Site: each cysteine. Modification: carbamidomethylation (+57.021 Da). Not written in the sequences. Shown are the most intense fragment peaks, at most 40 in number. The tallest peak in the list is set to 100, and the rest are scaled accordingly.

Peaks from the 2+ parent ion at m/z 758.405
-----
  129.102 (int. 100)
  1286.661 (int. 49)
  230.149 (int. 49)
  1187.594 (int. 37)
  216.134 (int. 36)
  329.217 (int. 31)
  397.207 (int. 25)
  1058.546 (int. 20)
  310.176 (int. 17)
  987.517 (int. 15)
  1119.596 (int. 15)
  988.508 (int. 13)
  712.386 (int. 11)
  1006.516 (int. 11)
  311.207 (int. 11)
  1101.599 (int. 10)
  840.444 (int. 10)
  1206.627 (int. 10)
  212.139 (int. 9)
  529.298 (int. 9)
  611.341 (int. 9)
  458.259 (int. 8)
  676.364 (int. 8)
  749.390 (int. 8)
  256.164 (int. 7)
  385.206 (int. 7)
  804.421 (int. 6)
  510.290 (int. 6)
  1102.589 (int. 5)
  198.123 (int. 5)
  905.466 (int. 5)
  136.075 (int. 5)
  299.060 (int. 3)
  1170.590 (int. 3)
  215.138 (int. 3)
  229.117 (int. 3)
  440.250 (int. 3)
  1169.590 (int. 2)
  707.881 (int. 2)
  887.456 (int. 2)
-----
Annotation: y11 at 1286.66; b2 at 230.15; y10 at 1187.59; internal-SK at 216.13; b3 at 329.22; y3 at 397.21; y9 at 1058.55; y2 at 310.18; y8 at 987.52; b10 at 1119.60; b9-H2O at 988.51; y6 at 712.39; b9 at 1006.52; b3-H2O at 311.21; b10-H2O at 1101.60; y7 at 840.44; b11 at 1206.63; b2-H2O at 212.14; b5 at 529.30; y5 at 611.34; b4 at 458.26; b6 at 676.36; parent-H2O++ at 749.39; b7 at 804.42; y4 at 510.29; internal-SK-H2O at 198.12; b8 at 905.47; Y immonium at 136.08; y10-H2O iso1 at 1170.59; internal-TI at 215.14; internal-VE at 229.12; b4-H2O at 440.25; y10-H2O at 1169.59; y12++ at 707.88; b8-H2O at 887.46
Peptide: TKVEAFQTTISKY (confidence 0.99)
PTMs: none; Calculated mass: 1514.7981 Da; Bonds covered: 11 of 12; Source protein: Proteasome activator complex subunit 2 (PSME2, Q9UL46); Position in protein: 155-167; Organism: Homo sapiens; Measured neutral mass: 1514.795 Da; Order not shown by the fragments: K12-Y13

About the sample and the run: Biological source: Homo sapiens. Precursor fragmentation: HCD.